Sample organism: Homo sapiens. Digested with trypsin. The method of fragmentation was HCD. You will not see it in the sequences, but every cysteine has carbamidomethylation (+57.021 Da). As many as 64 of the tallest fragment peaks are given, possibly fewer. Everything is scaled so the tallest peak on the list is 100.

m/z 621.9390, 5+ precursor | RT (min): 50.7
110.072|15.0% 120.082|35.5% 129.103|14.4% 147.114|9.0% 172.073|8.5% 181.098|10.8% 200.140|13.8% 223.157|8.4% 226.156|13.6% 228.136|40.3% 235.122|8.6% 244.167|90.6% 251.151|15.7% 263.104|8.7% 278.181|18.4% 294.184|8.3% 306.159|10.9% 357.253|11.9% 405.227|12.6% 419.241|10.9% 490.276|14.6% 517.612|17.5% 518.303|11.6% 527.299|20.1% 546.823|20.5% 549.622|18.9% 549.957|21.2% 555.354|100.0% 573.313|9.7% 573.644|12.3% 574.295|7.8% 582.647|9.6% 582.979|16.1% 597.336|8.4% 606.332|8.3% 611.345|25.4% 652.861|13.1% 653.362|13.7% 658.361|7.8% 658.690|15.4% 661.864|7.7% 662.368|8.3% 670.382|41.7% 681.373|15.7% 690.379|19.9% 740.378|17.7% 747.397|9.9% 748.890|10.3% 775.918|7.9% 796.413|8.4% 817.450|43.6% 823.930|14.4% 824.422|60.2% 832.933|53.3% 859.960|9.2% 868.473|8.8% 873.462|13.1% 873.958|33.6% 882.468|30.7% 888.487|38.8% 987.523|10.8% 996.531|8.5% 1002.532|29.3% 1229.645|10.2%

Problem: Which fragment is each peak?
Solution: 555.354 = y5, 244.167 = y2, 824.422 = b18-NH3++, 832.933 = b18++, 817.450 = y7, 670.382 = y6, 228.136 = int. IN, 888.487 = y8, 120.082 = immonium F, 873.958 = b19-NH3++, 882.468 = b19++, 1002.532 = y9, 611.345 = b12++, 546.823 = b11++, 690.379 = b14++, 278.181 = y5++, 517.612 = b16+++, 251.151 = int. HL, 681.373 = b14-H2O++, 110.072 = immonium H, 490.276 = b10++, 129.103 = y1-H2O, 823.930 = b18-H2O++, 200.140 = int. IN-CO, 653.362 = b13-H2O++ 13C, 226.156 = y2-H2O, 652.861 = b13-H2O++, 873.462 = b19-H2O++, 405.227 = b8++, 357.253 = y3, 419.241 = b4, 306.159 = b3, 987.523 = b21-NH3++, 747.397 = b15++, 147.114 = y1, 263.104 = int. FD, 235.122 = int. PH, 172.073 = int. GN, 223.157 = int. HL-CO, 606.332 = y11-H2O++, 662.368 = b13++ 13C, 775.918 = b16++, 661.864 = b13++

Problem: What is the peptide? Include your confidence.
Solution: APHLVGPHLGLETGNGGGVINLNAFDPTLPK
Confidence: confident, 99%

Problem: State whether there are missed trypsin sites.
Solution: No site was missed.

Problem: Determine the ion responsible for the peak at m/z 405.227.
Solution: The signal at m/z 405.227 corresponds to b8++, namely the first 8 residues (APHLVGPH), charge 2+.